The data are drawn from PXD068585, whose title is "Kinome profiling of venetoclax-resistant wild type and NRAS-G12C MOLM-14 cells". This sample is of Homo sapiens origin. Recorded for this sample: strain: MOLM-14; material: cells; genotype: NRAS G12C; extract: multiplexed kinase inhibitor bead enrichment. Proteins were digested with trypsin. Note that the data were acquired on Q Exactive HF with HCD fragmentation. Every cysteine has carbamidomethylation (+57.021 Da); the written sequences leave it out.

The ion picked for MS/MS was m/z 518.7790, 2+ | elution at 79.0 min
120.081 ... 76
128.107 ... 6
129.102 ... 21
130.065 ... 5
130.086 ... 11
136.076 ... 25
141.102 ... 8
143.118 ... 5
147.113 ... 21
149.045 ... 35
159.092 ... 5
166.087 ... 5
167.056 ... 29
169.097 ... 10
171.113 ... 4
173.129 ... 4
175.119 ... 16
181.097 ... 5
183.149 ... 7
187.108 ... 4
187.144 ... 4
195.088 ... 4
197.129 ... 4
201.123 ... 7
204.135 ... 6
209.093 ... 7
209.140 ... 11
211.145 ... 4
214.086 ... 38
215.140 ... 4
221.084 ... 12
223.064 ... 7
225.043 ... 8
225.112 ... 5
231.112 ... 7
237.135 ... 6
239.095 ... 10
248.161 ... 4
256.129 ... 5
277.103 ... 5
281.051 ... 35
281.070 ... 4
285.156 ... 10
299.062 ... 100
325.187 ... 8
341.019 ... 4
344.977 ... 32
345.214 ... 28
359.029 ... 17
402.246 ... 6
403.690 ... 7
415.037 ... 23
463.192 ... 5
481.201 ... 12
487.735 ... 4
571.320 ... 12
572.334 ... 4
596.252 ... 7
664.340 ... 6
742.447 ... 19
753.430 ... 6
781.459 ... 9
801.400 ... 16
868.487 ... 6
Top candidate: FM[+15.9949]GINIPTK (confidence 85%); or another sequence or form (confidence 15%)
PTMs: oxidation on M2 | Chemical formula: C47H77N11O13S | Theoretical neutral mass: 1035.5423 Da | Precursor error: +1.1 ppm | Backbone bonds with an ion: 4 of 8 | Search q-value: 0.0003 | From protein: Amidophosphoribosyltransferase (PPAT, Q06203) | Position in protein: 427-435 | Specificity: one end was not made by the enzyme | Order not shown by the fragments: F1-M2, G3-I6
Assigned peaks:
120.081,Imm-F
129.102,y1-H2O
130.086,y1-NH3
147.113,y1
231.112,b2-CH4SO
248.161,y2
277.103,b2-H2O
345.214,y3
742.447,y7